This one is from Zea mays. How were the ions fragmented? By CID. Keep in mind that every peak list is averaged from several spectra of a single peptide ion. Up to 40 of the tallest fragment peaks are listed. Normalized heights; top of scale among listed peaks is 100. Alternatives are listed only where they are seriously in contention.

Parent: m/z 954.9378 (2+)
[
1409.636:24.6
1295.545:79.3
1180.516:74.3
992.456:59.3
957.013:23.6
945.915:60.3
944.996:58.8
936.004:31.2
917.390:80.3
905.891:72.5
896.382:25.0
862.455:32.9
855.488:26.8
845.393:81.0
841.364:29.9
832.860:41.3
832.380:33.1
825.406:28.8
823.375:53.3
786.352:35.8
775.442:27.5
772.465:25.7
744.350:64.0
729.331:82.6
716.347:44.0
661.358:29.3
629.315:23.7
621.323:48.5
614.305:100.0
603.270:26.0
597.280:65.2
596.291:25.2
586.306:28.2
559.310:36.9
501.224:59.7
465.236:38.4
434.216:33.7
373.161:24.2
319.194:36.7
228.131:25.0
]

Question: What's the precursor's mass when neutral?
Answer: That works out to 1907.861 Da: (m/z − 1.00728) × 2.

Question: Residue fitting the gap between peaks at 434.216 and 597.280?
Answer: gap=163.064; residue=tyrosine (Y); residue mass=163.063

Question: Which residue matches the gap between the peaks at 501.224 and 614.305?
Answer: The separation is 113.081, consistent with leucine or isoleucine (L/I) at residue mass 113.084.

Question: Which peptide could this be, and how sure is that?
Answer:
- VQSDALDGMFTFYDATK (confidence 99%)

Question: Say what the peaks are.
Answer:
| m/z | ion |
|---|---|
| 614.305 | b(6) |
| 729.331 | b(7) |
| 845.393 | y(7) |
| 917.390 | b(9) |
| 1295.545 | y(11) |
| 1180.516 | y(10) |
| 597.280 | y(5) |
| 744.350 | y(6) |
| 945.915 | p-H2O^2 |
| 501.224 | b(5) |
| 992.456 | y(8) |
| 319.194 | y(3) |
| 786.352 | b(8) |
| 434.216 | y(4) |
| 841.364 | y(15)^2 |
| 586.306 | a(6) |
| 596.291 | b(6)-H2O |
| 228.131 | b(2) |
| 896.382 | y(16)-H2O^2 |

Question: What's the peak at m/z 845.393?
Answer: It is y(7) at m/z 845.393: the last 7 residues (TFYDATK), charge 1+.